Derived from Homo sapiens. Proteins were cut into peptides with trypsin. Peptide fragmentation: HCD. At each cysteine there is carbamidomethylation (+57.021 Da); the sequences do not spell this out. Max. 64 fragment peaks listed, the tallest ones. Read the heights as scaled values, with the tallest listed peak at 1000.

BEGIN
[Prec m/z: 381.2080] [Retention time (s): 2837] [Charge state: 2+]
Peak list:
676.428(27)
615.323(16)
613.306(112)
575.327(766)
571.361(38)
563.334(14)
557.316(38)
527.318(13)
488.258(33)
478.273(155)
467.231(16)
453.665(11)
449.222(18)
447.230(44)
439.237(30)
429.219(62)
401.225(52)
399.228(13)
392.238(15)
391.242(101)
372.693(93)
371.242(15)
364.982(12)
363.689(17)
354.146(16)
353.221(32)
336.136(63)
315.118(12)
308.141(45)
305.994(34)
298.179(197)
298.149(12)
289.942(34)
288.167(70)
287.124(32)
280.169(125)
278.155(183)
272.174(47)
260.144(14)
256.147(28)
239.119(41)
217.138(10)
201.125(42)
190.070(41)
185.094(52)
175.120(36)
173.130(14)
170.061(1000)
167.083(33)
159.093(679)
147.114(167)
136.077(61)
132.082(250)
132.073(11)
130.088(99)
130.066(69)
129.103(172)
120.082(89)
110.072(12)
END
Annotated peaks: 129.103 -> y1-H2O | 130.088 -> y1-NH3 | 147.114 -> y1 | 159.093 -> imm(W) | 167.083 -> internal-PS-H2O | 173.130 -> internal-SL-CO | 185.094 -> internal-PS | 201.125 -> internal-SL | 256.147 -> a2 | 260.144 -> y2-H2O | 278.155 -> y2 | 280.169 -> internal-PSL-H2O | 288.167 -> y5²⁺ | 298.179 -> internal-PSL | 372.693 -> parent-NH3²⁺ | 391.242 -> y3 | 429.219 -> internal-PSLM | 478.273 -> y4 | 557.316 -> y5-H2O | 575.327 -> y5
Candidate: WPSLMK
Est. probability: 99%
Modifications: none; Calculated mass: 760.3942 Da; Cleavages seen: 5 of 5; Protein: F-box only protein 21 (FBXO21, O94952); Protein positions: 81-86